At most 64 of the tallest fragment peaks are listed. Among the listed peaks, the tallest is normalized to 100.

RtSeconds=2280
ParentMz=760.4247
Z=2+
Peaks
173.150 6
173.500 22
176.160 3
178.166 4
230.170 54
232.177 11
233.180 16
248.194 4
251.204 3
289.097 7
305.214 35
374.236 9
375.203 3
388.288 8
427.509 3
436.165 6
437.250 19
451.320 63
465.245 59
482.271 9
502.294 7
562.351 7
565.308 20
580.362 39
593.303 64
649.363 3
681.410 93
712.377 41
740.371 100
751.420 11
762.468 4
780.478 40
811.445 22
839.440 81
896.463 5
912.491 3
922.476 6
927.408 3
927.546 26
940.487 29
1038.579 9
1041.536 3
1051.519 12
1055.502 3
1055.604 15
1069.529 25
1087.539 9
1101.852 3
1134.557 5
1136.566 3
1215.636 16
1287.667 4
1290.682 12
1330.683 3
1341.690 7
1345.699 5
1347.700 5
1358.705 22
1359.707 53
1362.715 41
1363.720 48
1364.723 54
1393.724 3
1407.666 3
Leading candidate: [TMTpro]-C[Carbamidomethyl]QFVTEK[TMTpro]
Chance of being right: 99%
Also possible: none
Chemical formula: C55[13C]14H112N12[15N]4O19S
Mass error: -0.9 ppm
Intensity explained: 63%
Organism: Rattus norvegicus
Measured neutral mass: 1518.835 Da
Stretches of unproven order: none
Peak identities:
305.214 → intact tag
375.203 → QFV internal
437.250 → a1
451.320 → y1
465.245 → b1
562.351 → y2-H2O
565.308 → a2
580.362 → y2
593.303 → b2
681.410 → y3
712.377 → a3
740.371 → b3
751.420 → precursor-H2O++
762.468 → y4-H2O
780.478 → y4
811.445 → a4
839.440 → b4
912.491 → a5
922.476 → b5-H2O
927.546 → y5
940.487 → b5
1038.579 → y6-NH3
1041.536 → a6
1051.519 → b6-H2O
1055.604 → y6
1069.529 → b6

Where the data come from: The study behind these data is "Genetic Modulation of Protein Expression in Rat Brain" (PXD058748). The analysed material came from Rattus norvegicus. Experimental condition: material: whole brain. The protein sample was treated with trypsin for digestion. Acquisition: HCD on Orbitrap Fusion.